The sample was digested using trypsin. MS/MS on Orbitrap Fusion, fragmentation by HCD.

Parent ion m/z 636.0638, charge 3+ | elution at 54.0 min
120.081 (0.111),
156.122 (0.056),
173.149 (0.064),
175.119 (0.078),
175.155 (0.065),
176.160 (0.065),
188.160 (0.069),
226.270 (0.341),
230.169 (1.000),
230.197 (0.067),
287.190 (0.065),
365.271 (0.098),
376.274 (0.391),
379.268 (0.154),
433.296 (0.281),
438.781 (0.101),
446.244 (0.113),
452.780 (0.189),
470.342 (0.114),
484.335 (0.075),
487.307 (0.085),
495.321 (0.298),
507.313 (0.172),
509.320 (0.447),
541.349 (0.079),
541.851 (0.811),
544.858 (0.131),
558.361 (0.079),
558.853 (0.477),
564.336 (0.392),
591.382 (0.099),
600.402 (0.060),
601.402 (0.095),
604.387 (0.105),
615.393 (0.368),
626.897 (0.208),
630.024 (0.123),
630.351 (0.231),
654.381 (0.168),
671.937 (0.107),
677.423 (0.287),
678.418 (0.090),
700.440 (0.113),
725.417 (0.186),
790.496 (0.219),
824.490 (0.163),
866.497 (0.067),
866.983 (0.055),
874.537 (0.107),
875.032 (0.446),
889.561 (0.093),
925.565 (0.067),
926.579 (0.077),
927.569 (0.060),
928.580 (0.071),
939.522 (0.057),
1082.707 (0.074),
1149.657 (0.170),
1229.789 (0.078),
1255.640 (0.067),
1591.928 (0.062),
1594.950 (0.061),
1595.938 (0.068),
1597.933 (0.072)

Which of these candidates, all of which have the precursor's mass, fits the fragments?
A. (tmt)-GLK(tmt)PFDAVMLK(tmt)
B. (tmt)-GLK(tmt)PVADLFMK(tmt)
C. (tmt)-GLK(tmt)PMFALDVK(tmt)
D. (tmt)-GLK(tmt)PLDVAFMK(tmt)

Option D.

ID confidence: 0.99
Fragment assignments: 376.274 y1+ | 507.313 y2+ | 654.381 y3+ | 725.417 y4+ | 824.490 y5+ | 939.522 y6+ | 1149.657 y8+ | 287.190 b1+ | 379.268 b3++ | 484.335 b5++ | 1082.707 b6+ | 541.851 b6++ | 591.382 b7++ | 626.897 b8++ | 700.440 b9++ | 120.081 imm. F | 230.169 intact tag